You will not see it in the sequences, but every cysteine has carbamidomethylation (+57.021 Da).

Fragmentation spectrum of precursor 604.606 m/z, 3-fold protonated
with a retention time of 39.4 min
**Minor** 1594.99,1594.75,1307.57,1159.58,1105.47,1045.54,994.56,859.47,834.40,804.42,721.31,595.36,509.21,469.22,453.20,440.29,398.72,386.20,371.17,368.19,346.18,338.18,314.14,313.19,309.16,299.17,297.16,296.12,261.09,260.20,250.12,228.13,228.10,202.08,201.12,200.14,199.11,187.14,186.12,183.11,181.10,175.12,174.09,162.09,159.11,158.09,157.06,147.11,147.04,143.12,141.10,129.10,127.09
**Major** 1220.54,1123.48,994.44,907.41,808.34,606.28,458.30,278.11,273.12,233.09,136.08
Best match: YNINSPESVSDHMYR, probability 0.99
Modified residues: none
Molecular formula: C77H114N22O27S
Monoisotopic mass: 1810.7944 Da
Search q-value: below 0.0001
Protein: 5'-deoxynucleotidase HDDC2 (A0A5K4EZX9)
Protein positions: 27-41
Protein's organism: Schistosoma mansoni
Observed mass: 1810.796 Da
Residues whose order the peaks leave open: Y1-N2, I3-N4
Fragment annotation: immonium Y (136.08); y1-17 (158.09); NS-28 internal (174.09); y1 (175.12); NI-28 internal (200.14); NS internal (202.08); NI internal (228.13); a2 (250.12); b2-17 (261.09); b2 (278.11); SPE-18 internal (296.12); SPE internal (314.14); y2 (338.18); y3 (469.22); y4 (606.28); y5 (721.31); y6 (808.34); y7 (907.41); y8 (994.44); y9-18 (1105.47); y9 (1123.48); y10 (1220.54); y11 (1307.57)

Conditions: Material from Schistosoma mansoni was analysed. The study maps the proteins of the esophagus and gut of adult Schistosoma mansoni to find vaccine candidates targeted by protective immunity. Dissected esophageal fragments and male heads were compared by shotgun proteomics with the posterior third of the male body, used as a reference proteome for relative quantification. Sample details: material: esophageal fragment; time: adult, 45 days after mouse infection. Digestion enzyme: trypsin.